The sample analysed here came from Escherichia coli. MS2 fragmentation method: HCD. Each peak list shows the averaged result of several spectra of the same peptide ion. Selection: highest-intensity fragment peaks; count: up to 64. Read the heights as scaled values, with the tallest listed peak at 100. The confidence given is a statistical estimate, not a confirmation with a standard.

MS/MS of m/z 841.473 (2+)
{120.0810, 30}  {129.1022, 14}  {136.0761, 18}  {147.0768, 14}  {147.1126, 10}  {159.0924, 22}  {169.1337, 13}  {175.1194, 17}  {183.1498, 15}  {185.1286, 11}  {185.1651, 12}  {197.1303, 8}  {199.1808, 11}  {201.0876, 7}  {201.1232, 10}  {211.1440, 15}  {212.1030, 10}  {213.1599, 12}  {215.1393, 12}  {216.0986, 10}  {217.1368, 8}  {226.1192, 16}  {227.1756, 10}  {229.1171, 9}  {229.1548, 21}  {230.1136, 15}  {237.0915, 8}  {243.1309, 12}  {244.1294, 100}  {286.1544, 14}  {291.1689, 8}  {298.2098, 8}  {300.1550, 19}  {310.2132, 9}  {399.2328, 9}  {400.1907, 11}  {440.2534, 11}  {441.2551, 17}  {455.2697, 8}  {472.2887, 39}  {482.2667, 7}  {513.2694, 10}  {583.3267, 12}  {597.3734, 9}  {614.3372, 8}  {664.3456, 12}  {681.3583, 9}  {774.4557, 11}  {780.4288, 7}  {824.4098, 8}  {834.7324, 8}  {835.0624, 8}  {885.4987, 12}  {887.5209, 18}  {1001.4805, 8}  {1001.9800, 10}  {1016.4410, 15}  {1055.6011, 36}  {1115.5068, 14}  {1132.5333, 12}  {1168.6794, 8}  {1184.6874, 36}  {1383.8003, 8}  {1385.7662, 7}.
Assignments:
  159.09 imm(W)
  175.12 y1
  472.29 y4
  780.43 b8-NH3
  885.50 y7
  1055.60 y9
  1168.68 y10
First choice: VAQTNIGINWIPSIR
Probability correct: 90%
Modified residues: none
Chemical formula: C76H124N22O21
Share of listed intensity explained: 16%
Bond coverage: 5 of 14